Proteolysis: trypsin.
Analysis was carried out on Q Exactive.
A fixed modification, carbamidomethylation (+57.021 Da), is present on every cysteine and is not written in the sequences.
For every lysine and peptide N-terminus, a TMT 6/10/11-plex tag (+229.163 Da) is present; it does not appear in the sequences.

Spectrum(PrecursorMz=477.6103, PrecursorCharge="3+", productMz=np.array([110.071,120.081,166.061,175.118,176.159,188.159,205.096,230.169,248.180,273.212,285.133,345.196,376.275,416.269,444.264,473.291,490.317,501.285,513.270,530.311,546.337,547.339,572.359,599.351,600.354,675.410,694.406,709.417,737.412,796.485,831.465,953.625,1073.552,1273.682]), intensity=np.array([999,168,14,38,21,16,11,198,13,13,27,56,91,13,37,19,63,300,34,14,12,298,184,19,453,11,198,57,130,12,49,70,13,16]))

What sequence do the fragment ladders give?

The precursor sits at m/z 477.6103 with charge 3+, so the neutral mass is 1429.809 Da.

In the y series, reading runs from the C-terminus and begins at water plus a proton (19.018):
y1 376.275: +357.257 = K(+229.16)
y2 490.317: +114.042 = N
y3 547.339: +57.022 = G
y4 694.406: +147.067 = F
y5 831.465: +137.059 = H
Last y -> MH+ (whole peptide): 599.35 = a stretch that the mass alone does not identify

b ladder from the N-terminus, baseline proton = 1.007:
b1 345.196: +344.189 = D with the terminal +229.16
b2 444.264: +99.068 = V
b3 501.285: +57.021 = G
b4 600.354: +99.069 = V
b5 737.412: +137.058 = H

The peptide assignment is DVGVHFGNK, for which the calculated mass is 1429.808 Da.

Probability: 0.99
Peak annotations:
| m/z | ion |
|---|---|
| 110.071 | H immonium |
| 600.354 | b4 |
| 501.285 | b3 |
| 547.339 | y3 |
| 230.169 | cleaved tag |
| 694.406 | y4 |
| 572.359 | a4 |
| 120.081 | F immonium |
| 737.412 | b5 |
| 376.275 | y1 |
| 490.317 | y2 |
| 709.417 | a5 |
| 345.196 | b1 |
| 831.465 | y5 |
| 444.264 | b2 |
| 285.133 | internal HF |
| 473.291 | a3 |
| 530.311 | y3-NH3 |
| 416.269 | a2 |
| 205.096 | internal FG |